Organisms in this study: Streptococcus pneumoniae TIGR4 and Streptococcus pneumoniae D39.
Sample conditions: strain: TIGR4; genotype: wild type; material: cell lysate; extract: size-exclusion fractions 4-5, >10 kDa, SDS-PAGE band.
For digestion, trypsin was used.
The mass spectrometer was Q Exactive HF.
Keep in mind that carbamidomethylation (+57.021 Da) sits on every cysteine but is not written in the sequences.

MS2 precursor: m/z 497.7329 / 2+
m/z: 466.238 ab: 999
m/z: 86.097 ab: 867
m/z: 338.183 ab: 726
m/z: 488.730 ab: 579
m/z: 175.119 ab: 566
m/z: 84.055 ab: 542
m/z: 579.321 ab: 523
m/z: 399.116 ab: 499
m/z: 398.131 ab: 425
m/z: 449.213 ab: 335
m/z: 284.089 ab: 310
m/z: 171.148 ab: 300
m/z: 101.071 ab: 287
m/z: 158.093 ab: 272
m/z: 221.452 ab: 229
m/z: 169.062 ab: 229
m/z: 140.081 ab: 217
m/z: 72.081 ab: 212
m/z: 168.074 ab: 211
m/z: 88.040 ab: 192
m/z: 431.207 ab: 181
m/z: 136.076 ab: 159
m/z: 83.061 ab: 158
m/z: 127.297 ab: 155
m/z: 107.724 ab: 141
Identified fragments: y1 175.119, y2 338.183, y3 466.238, y4 579.321, y3-NH3 449.213, b2-H2O 168.074, b2-NH3 169.062, b3-NH3 284.089, b4-H2O 398.131, b4-NH3 399.116, a1 101.071, a2 158.093, parent-H2O²⁺ 488.730, L/I immonium 86.097, D immonium 88.040, Y immonium 136.076
Putative IDs:
1) QGDDLQYR, probability 0.99
Chemical formula: C41H63N13O16
Protein match: Chaperone protein DnaJ (dnaJ, P95830)
Organism: Streptococcus pneumoniae
Stretches of unproven order: Q1-D4